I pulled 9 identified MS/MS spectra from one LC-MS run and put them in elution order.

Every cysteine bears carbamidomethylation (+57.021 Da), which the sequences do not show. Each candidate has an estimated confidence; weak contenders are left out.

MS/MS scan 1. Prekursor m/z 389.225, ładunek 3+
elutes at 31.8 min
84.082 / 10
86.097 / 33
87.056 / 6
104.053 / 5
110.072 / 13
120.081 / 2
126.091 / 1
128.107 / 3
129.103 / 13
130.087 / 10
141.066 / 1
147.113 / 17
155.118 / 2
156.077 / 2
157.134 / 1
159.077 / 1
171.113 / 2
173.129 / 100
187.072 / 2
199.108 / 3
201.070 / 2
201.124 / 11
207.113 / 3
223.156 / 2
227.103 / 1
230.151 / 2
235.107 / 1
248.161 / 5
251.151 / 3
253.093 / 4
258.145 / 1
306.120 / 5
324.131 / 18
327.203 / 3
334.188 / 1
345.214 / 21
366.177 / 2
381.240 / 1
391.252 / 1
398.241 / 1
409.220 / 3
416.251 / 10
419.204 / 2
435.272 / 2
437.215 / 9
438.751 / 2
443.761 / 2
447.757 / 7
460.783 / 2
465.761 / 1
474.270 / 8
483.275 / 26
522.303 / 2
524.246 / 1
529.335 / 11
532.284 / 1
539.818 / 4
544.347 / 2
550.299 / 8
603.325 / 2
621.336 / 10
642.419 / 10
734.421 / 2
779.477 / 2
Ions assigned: 147.113 [y(1)]; 248.161 [y(2)]; 345.214 [y(3)]; 416.251 [y(4)]; 529.335 [y(5)]; 642.419 [y(6)]; 779.477 [y(7)]; 447.757 [y(8)(2+)]; 483.275 [y(9)(2+)]; 539.818 [y(10)(2+)]; 201.124 [b(2)]; 524.246 [b(5)]; 129.103 [y(1)-18]; 130.087 [y(1)-17]; 230.151 [y(2)-18]; 327.203 [y(3)-18]; 398.241 [y(4)-18]; 381.240 [y(7)-18(2+)]; 438.751 [y(8)-18(2+)]; 474.270 [y(9)-18(2+)]; 173.129 [a(2)]; 159.077 [internal AD-28]; 171.113 [internal PT-28]; 187.072 [internal AD]; 199.108 [internal PT]; 223.156 [internal HL-28]; 251.151 [internal HL]; 253.093 [internal DH]; 324.131 [internal ADH]; 366.177 [internal DHL]; 435.272 [internal HLLA]; 437.215 [internal LADH]; 84.082 [K-17 immonium]; 86.097 [L/I immonium]; 110.072 [H immonium]
Top hit: SLADHLLAPTK
Conf.: near certain
Alternatives: none
Formula: C52H88N14O16
Cleavages seen: 10 of 10
From protein: Phosphoribosylformylglycinamidine cyclo-ligase (purM, Q7N3F7)
Location: 217-227
Organism: Photorhabdus laumondii

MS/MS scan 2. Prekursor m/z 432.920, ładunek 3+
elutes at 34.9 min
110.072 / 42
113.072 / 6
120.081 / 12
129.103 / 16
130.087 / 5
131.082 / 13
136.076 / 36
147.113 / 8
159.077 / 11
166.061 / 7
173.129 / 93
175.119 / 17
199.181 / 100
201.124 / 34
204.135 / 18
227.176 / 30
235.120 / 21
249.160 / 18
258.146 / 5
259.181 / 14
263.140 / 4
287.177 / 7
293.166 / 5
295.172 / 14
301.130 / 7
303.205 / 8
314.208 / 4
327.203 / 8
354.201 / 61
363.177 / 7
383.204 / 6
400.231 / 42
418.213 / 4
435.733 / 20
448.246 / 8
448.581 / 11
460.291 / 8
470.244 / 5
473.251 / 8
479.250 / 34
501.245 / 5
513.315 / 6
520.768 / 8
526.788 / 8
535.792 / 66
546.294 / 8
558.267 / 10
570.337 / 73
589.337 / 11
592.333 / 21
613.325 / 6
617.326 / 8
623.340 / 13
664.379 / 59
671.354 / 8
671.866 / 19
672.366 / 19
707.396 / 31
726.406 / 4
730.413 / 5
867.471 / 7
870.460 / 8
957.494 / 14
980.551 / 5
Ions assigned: 175.119 [y(1)]; 400.231 [y(3)]; 513.315 [y(4)]; 570.337 [y(5)]; 707.396 [y(6)]; 354.201 [y(6)(2+)]; 870.460 [y(7)]; 435.733 [y(7)(2+)]; 957.494 [y(8)]; 479.250 [y(8)(2+)]; 535.792 [y(9)(2+)]; 592.333 [y(10)(2+)]; 227.176 [b(2)]; 383.204 [y(3)-17]; 470.244 [y(8)-18(2+)]; 526.788 [y(9)-18(2+)]; 199.181 [a(2)]; 173.129 [internal LS-28]; 201.124 [internal LS]; 301.130 [internal YH]; 314.208 [internal LLS]; 501.245 [internal LSYH]; 110.072 [H immonium]; 136.076 [Y immonium]
Top hit: LLLSYHGIPQR
Conf.: near certain
Alternatives: none
Formula: C60H97N17O15
Cleavages seen: 9 of 10
From protein: Ferrochelatase (hemH, Q7N0P6)
Location: 189-199
Organism: Photorhabdus laumondii

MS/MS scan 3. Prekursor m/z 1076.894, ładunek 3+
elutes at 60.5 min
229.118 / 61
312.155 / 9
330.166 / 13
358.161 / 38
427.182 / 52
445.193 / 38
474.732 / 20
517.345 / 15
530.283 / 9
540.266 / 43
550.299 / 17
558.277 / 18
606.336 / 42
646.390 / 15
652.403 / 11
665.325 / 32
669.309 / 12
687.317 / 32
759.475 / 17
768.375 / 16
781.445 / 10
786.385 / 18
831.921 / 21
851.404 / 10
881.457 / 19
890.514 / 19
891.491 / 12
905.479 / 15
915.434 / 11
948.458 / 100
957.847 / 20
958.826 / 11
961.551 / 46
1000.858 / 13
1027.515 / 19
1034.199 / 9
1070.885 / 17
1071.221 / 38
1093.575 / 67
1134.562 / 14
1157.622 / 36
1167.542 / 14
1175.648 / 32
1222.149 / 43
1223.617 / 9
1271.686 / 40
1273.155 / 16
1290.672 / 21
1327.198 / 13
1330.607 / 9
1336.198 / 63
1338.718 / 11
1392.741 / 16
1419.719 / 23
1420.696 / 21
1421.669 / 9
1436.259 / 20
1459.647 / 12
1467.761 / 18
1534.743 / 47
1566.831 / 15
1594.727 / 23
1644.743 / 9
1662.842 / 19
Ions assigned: 517.345 [y(4)]; 646.390 [y(5)]; 759.475 [y(6)]; 890.514 [y(7)]; 961.551 [y(8)]; 1175.648 [y(10)]; 1290.672 [y(11)]; 1419.719 [y(12)]; 1534.743 [y(13)]; 1662.842 [y(14)]; 831.921 [y(14)(2+)]; 881.457 [y(15)(2+)]; 1093.575 [y(19)(2+)]; 1157.622 [y(20)(2+)]; 1222.149 [y(21)(2+)]; 1271.686 [y(22)(2+)]; 1336.198 [y(23)(2+)]; 1392.741 [y(24)(2+)]; 1436.259 [y(25)(2+)]; 957.847 [y(25)(3+)]; 1000.858 [y(26)(3+)]; 229.118 [b(2)]; 358.161 [b(3)]; 445.193 [b(4)]; 558.277 [b(5)]; 687.317 [b(6)]; 786.385 [b(7)]; 915.434 [b(8)]; 1338.718 [b(12)]; 1467.761 [b(13)]; 1566.831 [b(14)]; 905.479 [b(16)(2+)]; 1027.515 [b(18)(2+)]; 1134.562 [b(20)(2+)]; 530.283 [y(9)-17(2+)]; 1327.198 [y(23)-18(2+)]; 427.182 [b(4)-18]; 540.266 [b(5)-18]; 669.309 [b(6)-18]; 768.375 [b(7)-18]; 330.166 [a(3)]; 1070.885 [parent-18(3+)]; 1071.221 [parent-17(3+)]; 652.403 [internal PVVEVK]
Top hit: DLESIEVEKPVVEVKDEDVDAMLETLRK
Conf.: near certain
Alternatives: none
Formula: C139H234N34O51S
Cleavages seen: 20 of 27
From protein: Trigger factor (tig, Q7N0L2)
Location: 119-146
Organism: Photorhabdus laumondii

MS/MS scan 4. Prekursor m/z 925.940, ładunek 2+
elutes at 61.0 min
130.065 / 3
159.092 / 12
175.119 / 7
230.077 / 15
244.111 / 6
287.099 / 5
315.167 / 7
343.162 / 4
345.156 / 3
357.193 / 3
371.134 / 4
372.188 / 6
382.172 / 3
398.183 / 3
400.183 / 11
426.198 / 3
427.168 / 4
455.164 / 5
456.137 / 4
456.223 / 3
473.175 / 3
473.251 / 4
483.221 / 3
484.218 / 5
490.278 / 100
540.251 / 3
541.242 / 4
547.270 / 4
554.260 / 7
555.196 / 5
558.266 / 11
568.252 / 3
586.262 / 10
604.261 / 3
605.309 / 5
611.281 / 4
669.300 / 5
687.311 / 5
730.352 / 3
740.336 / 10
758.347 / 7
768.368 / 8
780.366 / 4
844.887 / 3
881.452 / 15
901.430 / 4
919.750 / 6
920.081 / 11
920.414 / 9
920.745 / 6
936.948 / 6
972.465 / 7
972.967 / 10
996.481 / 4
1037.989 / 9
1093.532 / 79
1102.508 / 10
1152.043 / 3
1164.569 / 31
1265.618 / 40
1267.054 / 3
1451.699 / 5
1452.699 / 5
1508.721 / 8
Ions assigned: 175.119 [y(1)]; 490.278 [y(4)]; 605.309 [y(5)]; 768.368 [y(6)]; 881.452 [y(7)]; 996.481 [y(8)]; 1093.532 [y(9)]; 547.270 [y(9)(2+)]; 1164.569 [y(10)]; 1265.618 [y(11)]; 1451.699 [y(12)]; 1508.721 [y(13)]; 230.077 [b(3)]; 343.162 [b(4)]; 400.183 [b(5)]; 586.262 [b(6)]; 687.311 [b(7)]; 758.347 [b(8)]; 473.251 [y(4)-17]; 382.172 [b(5)-18]; 568.252 [b(6)-18]; 669.300 [b(7)-18]; 740.336 [b(8)-18]; 315.167 [a(4)]; 372.188 [a(5)]; 558.266 [a(6)]; 730.352 [a(8)]; 244.111 [internal GW]; 345.156 [internal GWT]; 357.193 [internal LGW]; 456.223 [internal WTAP]; 604.261 [internal PDIYD]; 159.092 [W immonium]; 1452.699 [y(12) iso1]
Top hit: GGDLGWTAPDIYDPAFR
Conf.: near certain
Alternatives: none
Formula: C85H119N21O26
Cleavages seen: 12 of 16
From protein: Chaperone SurA (surA, Q7N8V5)
Location: 338-354
Organism: Photorhabdus laumondii

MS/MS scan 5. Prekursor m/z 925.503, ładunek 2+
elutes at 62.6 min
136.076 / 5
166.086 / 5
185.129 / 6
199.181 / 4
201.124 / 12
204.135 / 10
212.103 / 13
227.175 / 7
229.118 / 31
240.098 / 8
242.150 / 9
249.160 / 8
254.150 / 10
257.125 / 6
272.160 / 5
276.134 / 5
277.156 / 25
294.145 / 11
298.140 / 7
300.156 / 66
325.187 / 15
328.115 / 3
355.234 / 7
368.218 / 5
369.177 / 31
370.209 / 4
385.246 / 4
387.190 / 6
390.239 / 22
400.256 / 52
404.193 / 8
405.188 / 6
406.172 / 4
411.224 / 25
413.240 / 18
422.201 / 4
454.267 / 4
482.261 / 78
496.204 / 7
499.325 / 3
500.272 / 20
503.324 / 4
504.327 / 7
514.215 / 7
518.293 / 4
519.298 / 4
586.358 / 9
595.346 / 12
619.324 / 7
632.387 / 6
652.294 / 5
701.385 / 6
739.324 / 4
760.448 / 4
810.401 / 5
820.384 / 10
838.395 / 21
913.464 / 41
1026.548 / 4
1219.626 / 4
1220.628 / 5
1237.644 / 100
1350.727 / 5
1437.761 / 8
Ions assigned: 204.135 [y(2)]; 400.256 [y(4)]; 499.325 [y(5)]; 586.358 [y(6)]; 701.385 [y(7)]; 913.464 [y(9)]; 1026.548 [y(10)]; 1237.644 [y(12)]; 619.324 [y(12)(2+)]; 1350.727 [y(13)]; 1437.761 [y(14)]; 229.118 [b(2)]; 300.156 [b(3)]; 413.240 [b(4)]; 500.272 [b(5)]; 1219.626 [y(12)-18]; 1220.628 [y(12)-17]; 482.261 [b(5)-18]; 595.346 [b(6)-18]; 201.124 [a(2)]; 272.160 [a(3)]; 385.246 [a(4)]; 185.129 [internal LA]; 212.103 [internal PN]; 254.150 [internal PVG]; 325.187 [internal IPN]; 328.115 [internal PDD]; 514.215 [internal PDDSV]; 652.294 [internal PNIPDD]
Top hit: DLALSIPNIPDDSVPVGK
Conf.: near certain
Alternatives: none
Formula: C82H136N20O28
Cleavages seen: 12 of 17
From protein: Serine--tRNA ligase (serS, Q7N6E7)
Location: 98-115
Organism: Photorhabdus laumondii

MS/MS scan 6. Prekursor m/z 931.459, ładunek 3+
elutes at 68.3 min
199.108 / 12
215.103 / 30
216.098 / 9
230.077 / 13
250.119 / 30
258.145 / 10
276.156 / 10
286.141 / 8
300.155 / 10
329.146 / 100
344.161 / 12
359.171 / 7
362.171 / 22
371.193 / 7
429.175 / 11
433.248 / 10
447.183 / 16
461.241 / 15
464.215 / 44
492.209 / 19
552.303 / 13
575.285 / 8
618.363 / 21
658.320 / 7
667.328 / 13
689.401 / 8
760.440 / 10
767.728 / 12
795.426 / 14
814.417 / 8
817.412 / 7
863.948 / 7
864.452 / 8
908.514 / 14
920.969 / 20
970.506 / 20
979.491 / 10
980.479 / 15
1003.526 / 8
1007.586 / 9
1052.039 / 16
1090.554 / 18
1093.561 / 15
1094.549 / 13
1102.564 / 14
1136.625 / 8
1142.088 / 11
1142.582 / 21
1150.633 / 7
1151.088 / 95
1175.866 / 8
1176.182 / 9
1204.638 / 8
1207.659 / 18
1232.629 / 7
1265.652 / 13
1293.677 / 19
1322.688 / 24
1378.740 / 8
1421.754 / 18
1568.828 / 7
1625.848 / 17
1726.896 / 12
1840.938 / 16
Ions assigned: 276.156 [y(2)]; 552.303 [y(4)]; 667.328 [y(5)]; 795.426 [y(6)]; 908.514 [y(7)]; 1007.586 [y(8)]; 1136.625 [y(9)]; 1207.659 [y(10)]; 1322.688 [y(11)]; 1421.754 [y(12)]; 1568.828 [y(13)]; 1625.848 [y(14)]; 1726.896 [y(15)]; 863.948 [y(15)(2+)]; 1840.938 [y(16)]; 920.969 [y(16)(2+)]; 970.506 [y(17)(2+)]; 1052.039 [y(18)(2+)]; 1102.564 [y(19)(2+)]; 1151.088 [y(20)(2+)]; 1232.629 [y(21)(2+)]; 215.103 [b(2)]; 329.146 [b(3)]; 492.209 [b(4)]; 258.145 [y(2)-18]; 1093.561 [y(19)-18(2+)]; 1142.088 [y(20)-18(2+)]; 1142.582 [y(20)-17(2+)]; 464.215 [a(4)]; 199.108 [internal PT]; 216.098 [internal NT]; 230.077 [internal DN]; 286.141 [internal VDA]; 300.155 [internal AEV]; 344.161 [internal YPT-18]; 362.171 [internal YPT]; 461.241 [internal PTYV]; 575.285 [internal PTYVN]; 864.452 [y(15)(2+) iso1]
Top hit: VDNYPTYVNTGFVDAEVLKDYIEK
Conf.: near certain
Alternatives: none
Formula: C128H190N28O42
Cleavages seen: 20 of 23
From protein: Bifunctional UDP-sugar hydrolase/5'-nucleotidase (ushA, A0A6L9JNR9)
Location: 511-534
Organism: Photorhabdus laumondii

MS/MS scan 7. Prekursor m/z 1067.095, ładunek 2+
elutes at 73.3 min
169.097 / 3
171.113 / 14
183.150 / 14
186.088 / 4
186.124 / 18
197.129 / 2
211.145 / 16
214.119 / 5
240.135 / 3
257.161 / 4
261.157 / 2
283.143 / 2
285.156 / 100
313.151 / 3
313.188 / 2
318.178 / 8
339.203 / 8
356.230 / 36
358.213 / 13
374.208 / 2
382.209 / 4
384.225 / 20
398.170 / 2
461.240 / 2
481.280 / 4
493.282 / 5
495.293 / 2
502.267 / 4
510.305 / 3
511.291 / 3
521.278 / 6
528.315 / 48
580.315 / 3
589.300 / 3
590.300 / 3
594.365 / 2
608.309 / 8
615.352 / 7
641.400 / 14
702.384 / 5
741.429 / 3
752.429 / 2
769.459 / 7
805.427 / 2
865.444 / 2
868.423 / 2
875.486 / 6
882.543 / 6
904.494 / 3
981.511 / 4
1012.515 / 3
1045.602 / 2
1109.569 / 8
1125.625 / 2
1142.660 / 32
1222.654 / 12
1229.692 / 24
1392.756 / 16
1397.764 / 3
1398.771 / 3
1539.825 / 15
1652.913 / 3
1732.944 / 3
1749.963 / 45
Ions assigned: 261.157 [y(2)]; 318.178 [y(3)]; 528.315 [y(5)]; 641.400 [y(6)]; 769.459 [y(7)]; 882.543 [y(8)]; 1045.602 [y(9)]; 1142.660 [y(10)]; 1229.692 [y(11)]; 615.352 [y(11)(2+)]; 1392.756 [y(12)]; 1539.825 [y(13)]; 1652.913 [y(14)]; 1749.963 [y(15)]; 875.486 [y(15)(2+)]; 171.113 [b(2)]; 285.156 [b(3)]; 384.225 [b(4)]; 481.280 [b(5)]; 594.365 [b(6)]; 741.429 [b(7)]; 904.494 [b(8)]; 511.291 [y(5)-17]; 752.429 [y(7)-17]; 1125.625 [y(10)-17]; 1732.944 [y(15)-17]; 257.161 [a(3)]; 356.230 [a(4)]; 183.150 [internal PI-28]; 186.088 [internal AN]; 186.124 [internal NV-28]; 197.129 [internal VP]; 211.145 [internal PI]; 214.119 [internal NV]; 339.203 [internal QLP]; 358.213 [internal PIF]; 374.208 [internal PYL]; 382.209 [internal ANVP]; 398.170 [internal FYS]; 461.240 [internal SPYL]; 502.267 [internal PYLQ]; 521.278 [internal PIFY]; 608.309 [internal PIFYS]
Top hit: VANVPIFYSPYLQLPIGNK
Conf.: near certain
Alternatives: none
Formula: C103H157N23O26
Cleavages seen: 15 of 18
From protein: LPS-assembly protein LptD (lptD, Q7N8V4)
Location: 201-219
Organism: Photorhabdus laumondii

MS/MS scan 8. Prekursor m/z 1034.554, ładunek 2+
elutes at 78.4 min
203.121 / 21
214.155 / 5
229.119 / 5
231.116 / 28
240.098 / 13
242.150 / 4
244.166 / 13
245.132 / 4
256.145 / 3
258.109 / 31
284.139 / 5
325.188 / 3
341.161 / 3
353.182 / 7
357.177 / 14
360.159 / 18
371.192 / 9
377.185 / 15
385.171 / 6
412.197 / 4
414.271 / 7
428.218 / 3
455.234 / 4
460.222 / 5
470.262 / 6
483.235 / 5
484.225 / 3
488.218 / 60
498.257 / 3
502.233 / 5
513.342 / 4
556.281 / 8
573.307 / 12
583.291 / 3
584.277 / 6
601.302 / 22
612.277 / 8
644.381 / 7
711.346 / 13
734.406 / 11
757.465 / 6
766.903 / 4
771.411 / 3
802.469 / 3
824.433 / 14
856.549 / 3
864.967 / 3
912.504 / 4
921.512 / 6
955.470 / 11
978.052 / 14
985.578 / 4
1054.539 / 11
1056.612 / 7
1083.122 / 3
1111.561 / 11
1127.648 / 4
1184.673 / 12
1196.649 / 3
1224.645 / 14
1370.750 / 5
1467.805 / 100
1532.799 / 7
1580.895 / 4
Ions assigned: 244.166 [y(2)]; 414.271 [y(4)]; 513.342 [y(5)]; 644.381 [y(6)]; 757.465 [y(7)]; 985.578 [y(9)]; 1056.612 [y(10)]; 1127.648 [y(11)]; 1184.673 [y(12)]; 1370.750 [y(13)]; 1467.805 [y(14)]; 734.406 [y(14)(2+)]; 1580.895 [y(15)]; 231.116 [b(2)]; 360.159 [b(3)]; 488.218 [b(4)]; 601.302 [b(5)]; 583.291 [b(5)-18]; 584.277 [b(5)-17]; 203.121 [a(2)]; 460.222 [a(4)]; 573.307 [a(5)]; 214.155 [internal QI-28]; 229.119 [internal VE]; 240.098 [internal EQ-18]; 242.150 [internal QI]; 245.132 [internal IM]; 256.145 [internal PW-28]; 258.109 [internal EQ]; 284.139 [internal PW]; 341.161 [internal PWG]; 353.182 [internal EQI-18]; 357.177 [internal VEQ]; 371.192 [internal EQI]; 412.197 [internal PWGA]; 470.262 [internal VEQI]; 483.235 [internal PWGAA]; 612.277 [internal PWGAAE]
Top hit: MVEQIPWGAAEVIMVGLPK
Conf.: near certain
Alternatives: none
Formula: C95H154N22O25S2
Cleavages seen: 14 of 18
From protein: Glutathione hydrolase proenzyme (ggt, A0A6L9JMZ4)
Location: 528-546
Organism: Photorhabdus laumondii

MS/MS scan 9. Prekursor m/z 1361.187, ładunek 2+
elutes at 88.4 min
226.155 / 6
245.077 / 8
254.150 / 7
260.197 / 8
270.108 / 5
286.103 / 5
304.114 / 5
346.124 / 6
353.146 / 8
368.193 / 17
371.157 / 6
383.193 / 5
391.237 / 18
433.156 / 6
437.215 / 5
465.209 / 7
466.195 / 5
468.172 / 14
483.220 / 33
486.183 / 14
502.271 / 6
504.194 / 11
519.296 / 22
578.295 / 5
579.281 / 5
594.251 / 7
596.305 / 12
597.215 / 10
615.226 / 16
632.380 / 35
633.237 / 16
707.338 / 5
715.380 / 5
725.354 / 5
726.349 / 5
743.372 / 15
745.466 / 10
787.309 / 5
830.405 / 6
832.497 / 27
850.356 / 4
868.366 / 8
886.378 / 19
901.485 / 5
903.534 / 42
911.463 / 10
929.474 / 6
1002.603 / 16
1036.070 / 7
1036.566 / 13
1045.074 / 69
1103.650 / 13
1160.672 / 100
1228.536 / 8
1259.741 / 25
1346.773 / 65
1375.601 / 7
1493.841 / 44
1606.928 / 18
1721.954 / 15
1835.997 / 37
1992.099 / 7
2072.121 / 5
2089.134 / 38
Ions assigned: 260.197 [y(2)]; 391.237 [y(3)]; 519.296 [y(4)]; 632.380 [y(5)]; 745.466 [y(6)]; 832.497 [y(7)]; 903.534 [y(8)]; 1002.603 [y(9)]; 1103.650 [y(10)]; 1160.672 [y(11)]; 1259.741 [y(12)]; 1346.773 [y(13)]; 1493.841 [y(14)]; 1606.928 [y(15)]; 1721.954 [y(16)]; 1835.997 [y(17)]; 1992.099 [y(19)]; 2089.134 [y(20)]; 1045.074 [y(20)(2+)]; 504.194 [b(5)]; 633.237 [b(6)]; 787.309 [b(8)]; 886.378 [b(9)]; 1228.536 [b(12)]; 1375.601 [b(13)]; 502.271 [y(4)-17]; 2072.121 [y(20)-17]; 1036.070 [y(20)-18(2+)]; 1036.566 [y(20)-17(2+)]; 270.108 [b(3)-18]; 371.157 [b(4)-18]; 486.183 [b(5)-18]; 615.226 [b(6)-18]; 868.366 [b(9)-18]; 245.077 [internal DE]; 254.150 [internal PGV]; 286.103 [internal STD-18]; 304.114 [internal STD]; 346.124 [internal TDE]; 368.193 [internal PGVN]; 383.193 [internal EPGV]; 433.156 [internal STDE]; 483.220 [internal PGVND]; 596.305 [internal PGVNDL]
Top hit: EASTDEPGVNDLFSVGTVASILQMLK
Conf.: near certain
Alternatives: none
Formula: C118H193N29O42S
Cleavages seen: 20 of 25
From protein: Lon protease (lon, A0A6L9JIZ3)
Location: 57-82
Organism: Photorhabdus laumondii

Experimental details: Source species: Photorhabdus laumondii. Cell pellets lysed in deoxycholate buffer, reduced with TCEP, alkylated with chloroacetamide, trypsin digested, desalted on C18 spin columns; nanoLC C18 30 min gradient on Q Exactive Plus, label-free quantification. Digestion: trypsin.